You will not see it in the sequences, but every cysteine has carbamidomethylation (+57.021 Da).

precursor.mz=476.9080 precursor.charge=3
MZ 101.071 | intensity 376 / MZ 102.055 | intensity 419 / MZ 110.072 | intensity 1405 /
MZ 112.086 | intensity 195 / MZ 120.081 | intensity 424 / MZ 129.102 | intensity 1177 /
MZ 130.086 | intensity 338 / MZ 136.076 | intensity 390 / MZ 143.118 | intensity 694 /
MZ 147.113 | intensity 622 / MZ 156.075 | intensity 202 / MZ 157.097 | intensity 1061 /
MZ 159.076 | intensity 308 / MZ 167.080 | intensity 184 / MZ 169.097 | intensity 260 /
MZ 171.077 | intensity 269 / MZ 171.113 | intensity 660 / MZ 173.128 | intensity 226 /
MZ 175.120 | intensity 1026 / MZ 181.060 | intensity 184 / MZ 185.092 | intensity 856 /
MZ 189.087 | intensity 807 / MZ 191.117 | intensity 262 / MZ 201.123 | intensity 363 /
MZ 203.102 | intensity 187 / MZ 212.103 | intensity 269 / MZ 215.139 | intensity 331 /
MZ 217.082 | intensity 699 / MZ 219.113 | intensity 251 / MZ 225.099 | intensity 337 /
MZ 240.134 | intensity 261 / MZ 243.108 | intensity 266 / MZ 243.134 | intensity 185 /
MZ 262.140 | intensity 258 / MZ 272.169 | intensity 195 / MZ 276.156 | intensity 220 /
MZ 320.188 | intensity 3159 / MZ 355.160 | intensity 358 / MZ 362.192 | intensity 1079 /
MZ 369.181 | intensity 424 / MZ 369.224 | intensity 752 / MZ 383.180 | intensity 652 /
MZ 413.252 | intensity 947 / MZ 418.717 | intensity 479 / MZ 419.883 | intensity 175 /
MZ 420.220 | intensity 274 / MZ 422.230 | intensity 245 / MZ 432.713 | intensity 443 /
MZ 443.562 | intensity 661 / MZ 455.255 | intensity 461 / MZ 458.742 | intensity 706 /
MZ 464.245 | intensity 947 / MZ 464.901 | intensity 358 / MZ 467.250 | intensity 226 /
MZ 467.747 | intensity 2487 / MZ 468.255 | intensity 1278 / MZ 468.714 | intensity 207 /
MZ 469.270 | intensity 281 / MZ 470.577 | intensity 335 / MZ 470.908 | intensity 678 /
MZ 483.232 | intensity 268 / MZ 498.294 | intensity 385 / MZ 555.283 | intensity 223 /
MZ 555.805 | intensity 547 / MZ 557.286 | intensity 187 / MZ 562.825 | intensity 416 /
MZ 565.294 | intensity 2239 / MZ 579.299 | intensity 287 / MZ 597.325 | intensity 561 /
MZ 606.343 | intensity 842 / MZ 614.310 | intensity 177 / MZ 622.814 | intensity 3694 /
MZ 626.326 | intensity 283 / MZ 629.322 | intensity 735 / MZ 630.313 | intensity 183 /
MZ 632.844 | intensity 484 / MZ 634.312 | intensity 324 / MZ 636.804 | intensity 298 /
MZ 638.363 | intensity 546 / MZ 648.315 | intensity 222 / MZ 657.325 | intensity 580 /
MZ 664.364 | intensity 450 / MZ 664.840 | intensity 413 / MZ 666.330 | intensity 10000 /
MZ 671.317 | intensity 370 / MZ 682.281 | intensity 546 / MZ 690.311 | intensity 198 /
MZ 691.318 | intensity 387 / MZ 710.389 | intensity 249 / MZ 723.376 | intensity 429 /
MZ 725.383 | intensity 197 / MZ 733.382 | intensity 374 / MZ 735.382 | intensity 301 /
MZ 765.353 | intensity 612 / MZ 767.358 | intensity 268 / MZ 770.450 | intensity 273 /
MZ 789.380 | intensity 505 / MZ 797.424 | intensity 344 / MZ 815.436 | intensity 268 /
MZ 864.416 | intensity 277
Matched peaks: {"y1 +R": 175.120, "y4 +TST": 464.245, "y5 +T": 565.294, "y6 +V": 664.364, "y10++": 579.299, "y11++ +S": 622.814, "y12++ +S": 666.330, "b2 +PS": 185.092, "b7": 765.353, "b7++": 383.180, "b8 +V": 864.416, "b8++": 432.713, "y12-H2O++": 657.325, "b2-H2O": 167.080, "a2": 157.097, "precursor-H2O+++": 470.908, "imm. R-NH3": 112.086, "imm. Y": 136.076}
Candidate: PSSSRSYVTTSTR
Reliability: 99%
Mods: none | Cleavages seen: 7 of 12 | Protein: Vimentin (VIM, P08670) | Species: Homo sapiens | Measured neutral mass: 1427.702 Da | Stretches of unproven order: S4-Y7, T10-T12

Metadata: The sample material stems from Homo sapiens. Recorded for this sample: material: glioblastoma cell line cells. These are HCD spectra.